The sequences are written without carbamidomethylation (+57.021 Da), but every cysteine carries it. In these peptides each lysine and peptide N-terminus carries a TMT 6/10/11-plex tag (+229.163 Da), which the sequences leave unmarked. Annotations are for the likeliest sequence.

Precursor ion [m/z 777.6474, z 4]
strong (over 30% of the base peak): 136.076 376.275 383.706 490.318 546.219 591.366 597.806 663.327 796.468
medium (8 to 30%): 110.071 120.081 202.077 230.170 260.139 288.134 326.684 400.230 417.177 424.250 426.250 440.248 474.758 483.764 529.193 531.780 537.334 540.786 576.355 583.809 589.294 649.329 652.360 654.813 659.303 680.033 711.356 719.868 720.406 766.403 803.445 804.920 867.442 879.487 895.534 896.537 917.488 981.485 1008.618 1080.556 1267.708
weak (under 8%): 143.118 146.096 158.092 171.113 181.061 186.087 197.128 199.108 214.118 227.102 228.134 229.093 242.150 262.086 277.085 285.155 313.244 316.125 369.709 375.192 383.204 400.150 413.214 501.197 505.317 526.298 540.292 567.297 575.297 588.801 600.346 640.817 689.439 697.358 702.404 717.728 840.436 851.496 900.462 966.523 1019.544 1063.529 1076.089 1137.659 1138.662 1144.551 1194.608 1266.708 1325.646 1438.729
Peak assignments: y(1) (376.275), y(2) (490.318), y(3) (591.366), y(4) (720.406), y(5) (867.442), y(6) (981.485), y(7) (1144.551), b(2) (424.250), b(3) (537.334), b(4) (652.360), b(4)++ (326.684), b(5) (766.403), b(5)++ (383.706), b(6) (879.487), b(6)++ (440.248), b(7) (966.523), b(7)++ (483.764), b(8) (1080.556), b(8)++ (540.786), b(9) (1194.608), b(9)++ (597.806), b(10) (1325.646), b(10)++ (663.327), b(11) (1438.729), b(11)++ (719.868), b(13)++ (804.920), b(14)++ (840.436), y(4)-H2O (702.404), y(5)-CH4SO (803.445), y(6)-CH4SO (917.488), b(5)-NH3++ (375.192), b(7)-H2O++ (474.758), b(8)-NH3 (1063.529), b(8)-H2O++ (531.780), b(9)-H2O++ (588.801), b(9)-NH3++ (589.294), b(10)-NH3++ (654.813), b(11)-NH3++ (711.356), a(6) (851.496), IG-CO internal (143.118), NA-CO internal (158.092), IG internal (171.113), NA internal (186.087), VN internal (214.118), NI internal (228.134), NN internal (229.093), IGA internal (242.150), NM(ox) internal (262.086), M(ox)E internal (277.085), AVN internal (285.155), SNN internal (316.125), immonium H (110.071), immonium Y (136.076), intact tag (230.170)
Interpretation: GHLDNISNNMLIGAVNAYNM(ox)ETNK (confidence 99%)
PTMs: oxidation on M20 | Calculated monoisotopic mass: 3106.5581 Da | Error: +0.8 ppm | Explained intensity: 63% | Bond coverage: 19 of 23 | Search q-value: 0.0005 | Precursor neutral mass: 3106.560 Da | Residues the ladder does not order: G1-H2, I12-G13, V15-A17

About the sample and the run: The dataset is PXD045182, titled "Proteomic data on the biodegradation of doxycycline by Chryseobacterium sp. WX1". The material is from Chryseobacterium sp. P567. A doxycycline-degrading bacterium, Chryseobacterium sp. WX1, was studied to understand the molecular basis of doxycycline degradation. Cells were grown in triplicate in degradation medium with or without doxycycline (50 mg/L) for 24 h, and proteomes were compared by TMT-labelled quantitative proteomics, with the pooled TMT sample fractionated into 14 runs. Conditions of this sample: strain: WX1; material: cells; time: 24 h; medium: doxycycline degradation medium. Peptides were generated by digestion with trypsin. Instrument: Orbitrap Exploris 480, HCD.